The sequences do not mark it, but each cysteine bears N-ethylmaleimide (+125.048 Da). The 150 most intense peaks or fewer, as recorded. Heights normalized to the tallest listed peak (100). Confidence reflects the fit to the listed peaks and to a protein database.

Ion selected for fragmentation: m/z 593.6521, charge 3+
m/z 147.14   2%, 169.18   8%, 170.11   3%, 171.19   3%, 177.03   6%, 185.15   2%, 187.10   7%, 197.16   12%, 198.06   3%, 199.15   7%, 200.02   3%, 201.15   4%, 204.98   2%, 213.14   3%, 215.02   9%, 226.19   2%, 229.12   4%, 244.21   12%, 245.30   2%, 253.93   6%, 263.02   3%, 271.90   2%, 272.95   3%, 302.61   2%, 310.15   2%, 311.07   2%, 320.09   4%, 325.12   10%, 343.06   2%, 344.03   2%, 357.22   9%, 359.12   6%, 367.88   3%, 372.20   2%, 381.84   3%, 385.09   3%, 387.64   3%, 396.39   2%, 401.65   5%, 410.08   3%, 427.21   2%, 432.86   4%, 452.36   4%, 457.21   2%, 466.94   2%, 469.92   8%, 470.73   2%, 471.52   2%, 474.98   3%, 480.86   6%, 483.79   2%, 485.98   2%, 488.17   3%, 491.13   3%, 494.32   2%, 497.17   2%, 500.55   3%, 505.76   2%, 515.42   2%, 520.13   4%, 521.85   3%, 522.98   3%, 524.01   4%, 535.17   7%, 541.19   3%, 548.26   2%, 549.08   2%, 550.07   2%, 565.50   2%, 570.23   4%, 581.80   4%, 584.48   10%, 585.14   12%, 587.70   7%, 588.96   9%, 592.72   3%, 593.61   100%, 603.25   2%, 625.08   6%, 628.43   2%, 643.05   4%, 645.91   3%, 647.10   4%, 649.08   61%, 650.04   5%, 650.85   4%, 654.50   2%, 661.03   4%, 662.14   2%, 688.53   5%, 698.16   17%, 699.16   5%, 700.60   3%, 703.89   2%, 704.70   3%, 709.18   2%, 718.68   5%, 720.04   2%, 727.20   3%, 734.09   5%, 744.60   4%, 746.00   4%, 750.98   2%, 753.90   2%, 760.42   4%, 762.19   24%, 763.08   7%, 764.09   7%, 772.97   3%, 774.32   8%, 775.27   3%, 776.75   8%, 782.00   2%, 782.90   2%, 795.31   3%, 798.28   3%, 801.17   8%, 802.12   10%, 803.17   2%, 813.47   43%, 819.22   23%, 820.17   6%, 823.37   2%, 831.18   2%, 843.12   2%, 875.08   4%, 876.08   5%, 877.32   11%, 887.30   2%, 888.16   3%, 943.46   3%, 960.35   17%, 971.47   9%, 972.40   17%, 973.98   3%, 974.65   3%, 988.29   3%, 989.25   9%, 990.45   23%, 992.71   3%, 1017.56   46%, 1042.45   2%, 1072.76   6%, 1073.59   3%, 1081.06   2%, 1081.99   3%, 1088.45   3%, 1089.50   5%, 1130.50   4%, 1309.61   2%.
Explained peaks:
m/z 244.21: y(2)
m/z 325.12: b(5)^2
m/z 344.03: a(3)
m/z 357.22: y(3)
m/z 469.92: y(4)
m/z 470.73: y(4) isotope
m/z 480.86: y(8)^2
m/z 535.17: b(4)
m/z 585.14: y(5)
m/z 587.70: parent-18^3
m/z 588.96: b(10)-18^2 or b(10)-17^2
m/z 649.08: b(5)
m/z 650.04: b(5) isotope
m/z 698.16: y(6)
m/z 699.16: y(6) isotope
m/z 762.19: b(6)
m/z 763.08: b(6) isotope
m/z 801.17: b(7)-18
m/z 813.47: y(7)
m/z 819.22: b(7)
m/z 820.17: b(7) isotope
m/z 960.35: y(8)
m/z 1017.56: y(9)
m/z 1130.50: y(10)
Peptide call: RQSYNIGFDLDILPK
Probability: 0.99
Next best: none close
Theoretical neutral mass: 1777.9363 Da | Error: -1.0 ppm | Share of listed intensity explained: 37% | Bond coverage: 10 of 14 | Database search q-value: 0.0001 | Measured neutral mass: 1777.934 Da | Stretches of unproven order: R1-Y4, P14-K15

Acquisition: Enzyme used for proteolysis: trypsin. Measured on Orbitrap Fusion Lumos (HCD). Fragment m/z values are accurate only to about 0.5.